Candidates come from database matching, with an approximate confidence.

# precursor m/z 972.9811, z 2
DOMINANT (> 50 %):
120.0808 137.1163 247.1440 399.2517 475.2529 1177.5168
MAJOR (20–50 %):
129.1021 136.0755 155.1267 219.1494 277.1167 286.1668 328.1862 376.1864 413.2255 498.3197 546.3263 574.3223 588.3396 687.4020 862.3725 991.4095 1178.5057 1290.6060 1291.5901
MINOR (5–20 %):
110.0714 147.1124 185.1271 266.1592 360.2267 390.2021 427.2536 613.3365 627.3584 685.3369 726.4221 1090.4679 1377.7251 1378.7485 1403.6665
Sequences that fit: {"EK(+8)FEILSVESLC(cam)EGMR(+10)": "probable", "K(+8)EFEILSVESLC(cam)EGMR(+10)": "unlikely"}
The order of two neighbouring residues is in doubt.
Formula: C70[13C]12H135N15[15N]6O28S2
Error: +1.3 ppm
Cleavages seen: 9 of 15
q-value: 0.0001
Observed mass: 1943.948 Da
Identified fragments (top candidate):
- y10, 1177.5168
- imm(F), 120.0808
- y11, 1290.6060
- y8, 991.4095
- b3, 413.2255
- y7, 862.3725
- b2, 266.1592
- y9, 1090.4679
- y12, 1403.6665
- int(FEI), 390.2021
- y1, 185.1271

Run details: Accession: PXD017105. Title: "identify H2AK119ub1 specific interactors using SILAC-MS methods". The material is from Homo sapiens. The study seeks nuclear proteins that bind specifically to nucleosomes carrying H2A lysine 119 monoubiquitination. Immobilised unmodified H2A or H2AK119ub1 mononucleosomes were incubated with SILAC light or heavy 293T nuclear extracts, and the pull-downs were combined and analysed in forward and label-swapped reverse experiments, each in duplicate. The sample: strain: HEK293T; material: nuclear extract pull-down; extract: mononucleosome pull-down, in-gel digest; bait: H2AK119ub1 mononucleosome and unmodified H2A mononucleosome mixed. Digestion: trypsin. Mass spectrometer Q Exactive, fragmentation HCD.